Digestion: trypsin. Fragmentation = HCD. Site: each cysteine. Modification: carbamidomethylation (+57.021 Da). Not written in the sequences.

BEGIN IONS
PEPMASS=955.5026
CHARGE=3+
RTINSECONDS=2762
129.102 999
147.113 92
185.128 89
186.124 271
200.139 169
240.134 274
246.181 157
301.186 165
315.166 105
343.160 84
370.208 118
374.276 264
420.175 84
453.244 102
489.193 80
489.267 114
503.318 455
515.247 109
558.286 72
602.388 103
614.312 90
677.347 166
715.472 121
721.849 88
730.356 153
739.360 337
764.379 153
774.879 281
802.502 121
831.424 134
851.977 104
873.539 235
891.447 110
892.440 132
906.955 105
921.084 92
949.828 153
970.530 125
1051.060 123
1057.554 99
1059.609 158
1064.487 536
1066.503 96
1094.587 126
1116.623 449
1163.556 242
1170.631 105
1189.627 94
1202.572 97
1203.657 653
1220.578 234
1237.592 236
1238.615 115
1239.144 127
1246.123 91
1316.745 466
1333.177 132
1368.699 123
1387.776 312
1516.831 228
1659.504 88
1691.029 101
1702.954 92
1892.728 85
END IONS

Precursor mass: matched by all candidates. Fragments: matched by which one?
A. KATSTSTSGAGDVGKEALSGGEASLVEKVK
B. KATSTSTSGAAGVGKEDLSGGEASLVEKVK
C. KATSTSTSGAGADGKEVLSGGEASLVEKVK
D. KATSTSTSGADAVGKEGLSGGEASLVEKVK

A

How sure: confident, 99%
Labelled peaks: y1-18 = 129.102, y1 = 147.113, internal AL = 185.128, internal GK = 186.124, b2 = 200.139, y2 = 246.181, b3 = 301.186, internal GKE = 315.166, internal AGDV = 343.160, b4-18 = 370.208, y3 = 374.276, b5 = 489.267, y4 = 503.318, b6-18 = 558.286, y5 = 602.388, b7 = 677.347, y6 = 715.472, b16-18(2+) = 730.356, b16(2+) = 739.360, b8 = 764.379, b17(2+) = 774.879, y7 = 802.502, b18(2+) = 831.424, y8 = 873.539, b10 = 892.440, parent-17(3+) = 949.828, y22(2+) = 1051.060, y10 = 1059.609, b12 = 1064.487, b24-18(2+) = 1066.503, y23(2+) = 1094.587, y11 = 1116.623, b13 = 1163.556, b14-18 = 1202.572, y12 = 1203.657, b14 = 1220.578, b27-17(2+) = 1237.592, y26(2+) = 1239.144, b27(2+) = 1246.123, y13 = 1316.745, y28(2+) = 1333.177, y29(2+) = 1368.699, y14 = 1387.776, y15 = 1516.831